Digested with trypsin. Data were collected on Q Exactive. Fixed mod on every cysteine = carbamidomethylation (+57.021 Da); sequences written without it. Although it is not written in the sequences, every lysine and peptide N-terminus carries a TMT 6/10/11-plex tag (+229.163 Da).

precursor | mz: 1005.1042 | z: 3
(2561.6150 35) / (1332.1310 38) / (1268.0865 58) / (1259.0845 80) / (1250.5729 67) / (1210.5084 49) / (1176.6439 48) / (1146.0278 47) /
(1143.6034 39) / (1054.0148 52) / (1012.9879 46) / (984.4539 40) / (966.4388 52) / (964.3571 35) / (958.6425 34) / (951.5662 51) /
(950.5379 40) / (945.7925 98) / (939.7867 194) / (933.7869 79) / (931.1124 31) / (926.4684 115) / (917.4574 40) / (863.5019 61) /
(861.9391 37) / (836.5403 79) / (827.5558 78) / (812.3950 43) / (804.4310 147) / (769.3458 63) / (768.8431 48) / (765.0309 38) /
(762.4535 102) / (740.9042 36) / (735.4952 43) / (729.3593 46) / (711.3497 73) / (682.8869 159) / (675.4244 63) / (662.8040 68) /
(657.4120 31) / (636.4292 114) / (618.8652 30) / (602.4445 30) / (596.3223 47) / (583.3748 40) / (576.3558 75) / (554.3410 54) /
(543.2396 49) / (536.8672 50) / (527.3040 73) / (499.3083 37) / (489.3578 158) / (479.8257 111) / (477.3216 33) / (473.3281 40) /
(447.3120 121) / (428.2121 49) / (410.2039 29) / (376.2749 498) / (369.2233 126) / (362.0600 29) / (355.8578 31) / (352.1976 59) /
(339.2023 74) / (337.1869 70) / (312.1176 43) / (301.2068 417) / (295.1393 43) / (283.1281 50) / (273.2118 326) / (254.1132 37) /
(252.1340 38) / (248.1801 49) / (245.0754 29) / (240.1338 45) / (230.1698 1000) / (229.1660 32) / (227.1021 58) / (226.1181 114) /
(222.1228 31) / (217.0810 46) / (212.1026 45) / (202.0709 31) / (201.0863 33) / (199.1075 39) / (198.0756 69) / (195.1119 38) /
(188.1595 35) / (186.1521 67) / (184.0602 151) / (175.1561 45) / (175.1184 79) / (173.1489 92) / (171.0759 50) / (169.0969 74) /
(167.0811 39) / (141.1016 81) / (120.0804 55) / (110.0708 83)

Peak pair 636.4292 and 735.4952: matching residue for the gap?
The gap is 99.0660, which matches valine (V), residue mass 99.0684.

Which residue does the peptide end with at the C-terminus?
Lysine (K).

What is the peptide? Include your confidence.
APES[Phospho]DT[Phospho]GDEDQDQERDTVFLK
Match confidence: 99%
Close rivals: none found

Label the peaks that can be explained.
376.2749 y1, 489.3578 y2, 636.4292 y3, 735.4952 y4, 836.5403 y5, 951.5662 y6, 554.3410 y7++, 618.8652 y8++, 682.8869 y9++, 804.4310 y11++, 861.9391 y12++, 926.4684 y13++, 301.2068 b1, 527.3040 b3, 917.4574 y13-H2O++, 1054.0148 y16-H3PO4++, 596.3223 b4-H3PO4, 711.3497 b5-H3PO4, 273.2118 a1, 499.3083 a3, 120.0804 F immonium, 230.1698 tag ion

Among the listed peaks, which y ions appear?
y1, y2, y3, y4, y5, y6, y7, y8, y9, y11, y12 and y13.

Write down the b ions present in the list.
b1 and b3.

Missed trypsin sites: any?
1, on the C-terminal side of R15.